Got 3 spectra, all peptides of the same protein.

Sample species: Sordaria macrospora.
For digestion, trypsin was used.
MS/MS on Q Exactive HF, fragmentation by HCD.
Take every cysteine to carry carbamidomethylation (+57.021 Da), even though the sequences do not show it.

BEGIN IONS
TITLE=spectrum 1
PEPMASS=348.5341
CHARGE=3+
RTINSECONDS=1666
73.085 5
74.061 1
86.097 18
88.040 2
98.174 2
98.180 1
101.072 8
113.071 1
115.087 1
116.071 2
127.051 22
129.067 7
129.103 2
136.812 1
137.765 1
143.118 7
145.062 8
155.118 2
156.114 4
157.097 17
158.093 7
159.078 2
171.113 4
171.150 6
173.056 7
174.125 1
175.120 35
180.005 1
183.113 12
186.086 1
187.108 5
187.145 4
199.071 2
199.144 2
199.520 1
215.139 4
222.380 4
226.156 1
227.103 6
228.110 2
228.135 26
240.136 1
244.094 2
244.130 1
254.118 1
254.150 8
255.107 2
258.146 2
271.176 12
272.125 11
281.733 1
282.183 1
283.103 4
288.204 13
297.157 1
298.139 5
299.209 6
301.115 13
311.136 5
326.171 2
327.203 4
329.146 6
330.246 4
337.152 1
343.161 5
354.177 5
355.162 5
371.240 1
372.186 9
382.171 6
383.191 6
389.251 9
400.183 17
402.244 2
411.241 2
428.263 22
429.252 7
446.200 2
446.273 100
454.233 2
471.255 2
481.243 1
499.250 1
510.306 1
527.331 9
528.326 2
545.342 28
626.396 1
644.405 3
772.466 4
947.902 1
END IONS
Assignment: GDVGAVVGTIR - firm, 99%
Peak assignments:
446.273 → y4
175.120 → y1
545.342 → y5
228.135 → int(VGA)
428.263 → y4-H2O
86.097 → immonium L/I
400.183 → b5
157.097 → int(VG)
288.204 → y2
271.176 → y2-NH3
272.125 → b3
389.251 → y3
527.331 → y5-H2O
372.186 → a5
145.062 → a2
101.072 → int(GA-CO)
143.118 → int(AV-CO)
429.252 → y4-NH3
129.067 → int(GA)
173.056 → b2
158.093 → y1-NH3
382.171 → b5-H2O
171.150 → int(VV-CO)
329.146 → b4
311.136 → b4-H2O
343.161 → int(DVGA)
215.139 → int(TI)
187.145 → int(TI-CO)
171.113 → int(AV)
327.203 → int(VGAV)
772.466 → y8
644.405 → y6
159.078 → int(GT)
88.040 → immonium D
199.144 → int(VV)
258.146 → int(VGT)
471.255 → a6
129.103 → int(VG-CO)
74.061 → immonium T
240.136 → int(VGT-H2O)
371.240 → y3-H2O
499.250 → b6
254.118 → b3-H2O
244.130 → a3
626.396 → y6-H2O
481.243 → b6-H2O

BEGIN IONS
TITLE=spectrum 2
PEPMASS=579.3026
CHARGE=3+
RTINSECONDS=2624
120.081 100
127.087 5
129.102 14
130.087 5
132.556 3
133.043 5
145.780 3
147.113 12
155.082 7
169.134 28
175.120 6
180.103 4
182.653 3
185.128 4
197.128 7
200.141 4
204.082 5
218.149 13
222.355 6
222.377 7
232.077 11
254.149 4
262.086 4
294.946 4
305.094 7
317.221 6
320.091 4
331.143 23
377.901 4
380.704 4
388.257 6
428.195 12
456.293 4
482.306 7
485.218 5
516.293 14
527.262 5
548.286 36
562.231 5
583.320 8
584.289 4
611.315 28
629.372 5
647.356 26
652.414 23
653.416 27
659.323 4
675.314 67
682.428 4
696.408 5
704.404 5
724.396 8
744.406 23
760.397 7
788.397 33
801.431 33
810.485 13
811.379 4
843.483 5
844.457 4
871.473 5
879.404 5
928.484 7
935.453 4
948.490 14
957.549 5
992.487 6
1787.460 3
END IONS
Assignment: IM[Oxidation]REEIFGPVCAVAK - firm, 99%
Peak assignments:
120.081 → immonium F
675.314 → b5
548.286 → y5
801.431 → y8
788.397 → b6
611.315 → b5-CH4SO
647.356 → y6
744.406 → y7
331.143 → int(VCA)
948.490 → y9
129.102 → y1-H2O
218.149 → y2
428.195 → int(PVCA)
147.113 → y1
232.077 → int(CA)
724.396 → b6-CH4SO
760.397 → a6
197.128 → b2-CH4SO
155.082 → int(GP)
928.484 → b8-CH4SO
992.487 → b8
317.221 → y3
388.257 → y4
130.087 → y1-NH3
133.043 → immonium C(cam)
127.087 → int(GP-CO)
562.231 → int(M[Oxidation]REE)
527.262 → int(PVCAV)
871.473 → b7-CH4SO
254.149 → int(GPV)
935.453 → b7
200.141 → y2-H2O

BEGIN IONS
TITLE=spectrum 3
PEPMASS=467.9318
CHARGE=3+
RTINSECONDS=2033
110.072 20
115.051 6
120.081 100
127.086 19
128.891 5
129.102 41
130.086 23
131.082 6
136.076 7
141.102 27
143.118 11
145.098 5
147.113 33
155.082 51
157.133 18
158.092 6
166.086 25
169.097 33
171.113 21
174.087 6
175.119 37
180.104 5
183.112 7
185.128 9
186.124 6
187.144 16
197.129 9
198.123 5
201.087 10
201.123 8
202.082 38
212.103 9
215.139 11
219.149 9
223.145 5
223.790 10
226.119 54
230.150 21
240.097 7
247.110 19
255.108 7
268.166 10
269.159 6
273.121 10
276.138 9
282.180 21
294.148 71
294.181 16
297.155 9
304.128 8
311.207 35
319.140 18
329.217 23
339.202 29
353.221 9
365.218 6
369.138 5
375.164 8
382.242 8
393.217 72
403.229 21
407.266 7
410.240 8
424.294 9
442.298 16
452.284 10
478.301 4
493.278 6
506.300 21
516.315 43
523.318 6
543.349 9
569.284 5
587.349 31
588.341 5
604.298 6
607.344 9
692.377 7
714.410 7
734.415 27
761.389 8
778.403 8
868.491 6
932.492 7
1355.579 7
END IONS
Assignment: IGPALATGNTIVM[Oxidation]K - firm, 99%
Peak assignments:
393.217 → y3
294.148 → y2
226.119 → int(GPA)
129.102 → y1-H2O
311.207 → a4
147.113 → y1
339.202 → b4
329.217 → y3-CH4SO
130.086 → y1-NH3
506.300 → y4
171.113 → b2
230.150 → y2-CH4SO
282.180 → int(PAL)
442.298 → y4-CH4SO
143.118 → a2
273.121 → int(TGN)
268.166 → b3
452.284 → b5
424.294 → a5
276.138 → y2-H2O
607.344 → y5
543.349 → y5-CH4SO
778.403 → y7
761.389 → y7-NH3
932.492 → y9-H2O
255.108 → int(TGN-H2O)
714.410 → y7-CH4SO
523.318 → b6
Further peaks fit a co-eluting peptide: SNFALLDR, charge 2, m/z 468.25; its peaks: y1 175.119, b2 202.082, y3 403.229, y4 516.315, y5 587.349, y6 734.415

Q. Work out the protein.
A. Aldehyde dehydrogenase (SMACR_08869, A0A8S8ZEQ2).

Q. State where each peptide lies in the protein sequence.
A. GDVGAVVGTIR (118-128), IGPALATGNTIVMK (177-190), IMREEIFGPVCAVAK (393-407).

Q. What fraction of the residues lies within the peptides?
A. Residue count: 40 covered of 494 total (8%).